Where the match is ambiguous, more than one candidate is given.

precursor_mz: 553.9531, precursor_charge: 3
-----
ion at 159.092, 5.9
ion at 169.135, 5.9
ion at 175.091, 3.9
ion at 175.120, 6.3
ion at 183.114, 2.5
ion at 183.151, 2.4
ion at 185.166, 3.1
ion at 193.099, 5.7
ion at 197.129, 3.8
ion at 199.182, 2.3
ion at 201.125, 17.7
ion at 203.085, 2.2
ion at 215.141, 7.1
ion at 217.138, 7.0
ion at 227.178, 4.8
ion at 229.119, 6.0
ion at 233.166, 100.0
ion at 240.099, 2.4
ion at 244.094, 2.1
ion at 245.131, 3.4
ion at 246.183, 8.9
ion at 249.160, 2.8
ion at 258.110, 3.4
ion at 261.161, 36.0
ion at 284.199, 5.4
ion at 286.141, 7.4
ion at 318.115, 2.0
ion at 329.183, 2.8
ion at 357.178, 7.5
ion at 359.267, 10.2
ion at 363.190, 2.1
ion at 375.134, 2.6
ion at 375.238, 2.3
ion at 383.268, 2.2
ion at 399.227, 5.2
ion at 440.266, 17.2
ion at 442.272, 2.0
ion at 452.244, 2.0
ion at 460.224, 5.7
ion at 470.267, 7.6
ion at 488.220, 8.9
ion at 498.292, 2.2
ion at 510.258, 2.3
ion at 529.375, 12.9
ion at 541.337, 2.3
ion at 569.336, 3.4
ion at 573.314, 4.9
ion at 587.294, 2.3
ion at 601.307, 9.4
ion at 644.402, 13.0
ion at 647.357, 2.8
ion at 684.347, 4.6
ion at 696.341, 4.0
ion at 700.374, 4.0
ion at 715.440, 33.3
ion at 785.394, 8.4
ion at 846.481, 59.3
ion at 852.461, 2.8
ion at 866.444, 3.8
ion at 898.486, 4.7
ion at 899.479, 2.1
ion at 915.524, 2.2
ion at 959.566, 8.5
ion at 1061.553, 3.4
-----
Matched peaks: 175.120 -> y1 +R | 375.238 -> y3 +LS | 684.347 -> y6 +GHD | 785.394 -> y7 +T | 898.486 -> y8 +L | 1061.553 -> y9 +Y | 229.119 -> b2 +DL | 201.125 -> a2
Proposed peptide: DLIEQYLTGHDLSR (probable)
Molecular formula: C72H114N20O25
Intensity explained: 10%
Cleavages seen: 7 of 13
Protein match: RNA cytidine acetyltransferase (A0A8R1WI66)
Taxon: Bombyx mori

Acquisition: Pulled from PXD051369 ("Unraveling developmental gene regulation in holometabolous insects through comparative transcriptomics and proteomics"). Sample from Bombyx mori. Sample details: material: whole animal; time: egg, freshly laid (white); stage: egg. Proteins were subjected to digestion with trypsin. How were the spectra acquired? On Orbitrap Exploris 480, using HCD.